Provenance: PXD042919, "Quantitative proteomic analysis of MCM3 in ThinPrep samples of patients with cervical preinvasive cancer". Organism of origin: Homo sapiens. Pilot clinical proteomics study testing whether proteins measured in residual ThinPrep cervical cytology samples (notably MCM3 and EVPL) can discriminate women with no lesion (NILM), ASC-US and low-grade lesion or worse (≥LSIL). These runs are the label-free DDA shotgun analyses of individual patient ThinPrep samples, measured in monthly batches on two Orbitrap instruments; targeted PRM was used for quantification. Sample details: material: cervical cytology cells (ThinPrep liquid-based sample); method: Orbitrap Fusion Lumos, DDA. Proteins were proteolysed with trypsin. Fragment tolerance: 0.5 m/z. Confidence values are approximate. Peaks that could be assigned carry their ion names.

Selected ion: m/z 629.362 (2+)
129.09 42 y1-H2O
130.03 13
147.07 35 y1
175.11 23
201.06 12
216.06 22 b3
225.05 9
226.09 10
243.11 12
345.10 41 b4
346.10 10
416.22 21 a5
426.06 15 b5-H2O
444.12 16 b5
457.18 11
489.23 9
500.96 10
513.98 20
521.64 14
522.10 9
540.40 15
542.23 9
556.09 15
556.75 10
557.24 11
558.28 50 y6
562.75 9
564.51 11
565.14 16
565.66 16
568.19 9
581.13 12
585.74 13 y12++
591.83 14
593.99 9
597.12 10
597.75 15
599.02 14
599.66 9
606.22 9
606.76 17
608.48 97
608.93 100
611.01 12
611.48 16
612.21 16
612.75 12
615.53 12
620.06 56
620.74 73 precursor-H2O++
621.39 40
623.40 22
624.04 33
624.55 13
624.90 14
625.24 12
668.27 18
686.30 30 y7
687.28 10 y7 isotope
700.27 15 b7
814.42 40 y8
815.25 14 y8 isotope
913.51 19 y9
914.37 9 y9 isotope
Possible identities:
* SGAEVKKPGASVK (confidence 99%)
Modifications: none | Monoisotopic mass: 1256.7089 Da | Explained intensity: 35% | Peptide ends: one end was not made by the enzyme